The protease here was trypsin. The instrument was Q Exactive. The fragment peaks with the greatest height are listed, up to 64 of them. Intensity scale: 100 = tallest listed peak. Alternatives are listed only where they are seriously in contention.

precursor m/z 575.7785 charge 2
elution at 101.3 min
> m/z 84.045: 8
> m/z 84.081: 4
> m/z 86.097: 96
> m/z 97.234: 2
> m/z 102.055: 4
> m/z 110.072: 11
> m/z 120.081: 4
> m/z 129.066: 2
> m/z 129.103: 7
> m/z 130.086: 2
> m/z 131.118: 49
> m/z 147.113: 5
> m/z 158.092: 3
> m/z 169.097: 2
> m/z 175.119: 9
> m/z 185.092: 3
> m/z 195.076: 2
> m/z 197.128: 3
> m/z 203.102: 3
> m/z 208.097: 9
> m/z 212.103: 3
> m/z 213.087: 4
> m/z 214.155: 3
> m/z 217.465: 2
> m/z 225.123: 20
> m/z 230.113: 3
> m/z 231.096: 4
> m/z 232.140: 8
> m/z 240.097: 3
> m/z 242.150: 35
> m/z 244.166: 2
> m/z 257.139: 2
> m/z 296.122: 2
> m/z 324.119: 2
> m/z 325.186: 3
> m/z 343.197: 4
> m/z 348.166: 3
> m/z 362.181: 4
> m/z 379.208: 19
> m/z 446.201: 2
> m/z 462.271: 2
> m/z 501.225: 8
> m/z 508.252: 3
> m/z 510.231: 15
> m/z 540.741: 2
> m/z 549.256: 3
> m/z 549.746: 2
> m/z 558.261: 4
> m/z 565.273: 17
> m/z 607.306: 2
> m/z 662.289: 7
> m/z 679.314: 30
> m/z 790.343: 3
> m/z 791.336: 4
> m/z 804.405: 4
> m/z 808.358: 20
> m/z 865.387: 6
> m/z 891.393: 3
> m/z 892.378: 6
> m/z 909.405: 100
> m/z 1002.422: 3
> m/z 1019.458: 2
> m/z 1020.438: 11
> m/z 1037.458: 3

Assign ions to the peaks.
175.119 is y1 | 232.140 is y2 | 379.208 is y3 | 508.252 is y4 | 565.273 is y5 | 679.314 is y6 | 808.358 is y7 | 909.405 is y8 | 1037.458 is y9 | 242.150 is b2 | 343.197 is b3 | 158.092 is y1-NH3 | 362.181 is y3-NH3 | 662.289 is y6-NH3 | 790.343 is y7-H2O | 791.336 is y7-NH3 | 891.393 is y8-H2O | 892.378 is y8-NH3 | 446.201 is y8-H2O++ | 1019.458 is y9-H2O | 1020.438 is y9-NH3 | 510.231 is y9-H2O++ | 225.123 is b2-NH3 | 325.186 is b3-H2O | 214.155 is a2 | 203.102 is TE-CO internal | 212.103 is QT-H2O internal | 213.087 is TE-H2O internal | 230.113 is QT internal | 231.096 is TE internal | 84.045 is imm E-H2O | 86.097 is imm L/I | 102.055 is imm E | 120.081 is imm F

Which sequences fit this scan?
LQTENGEFGR
Match probability: 99%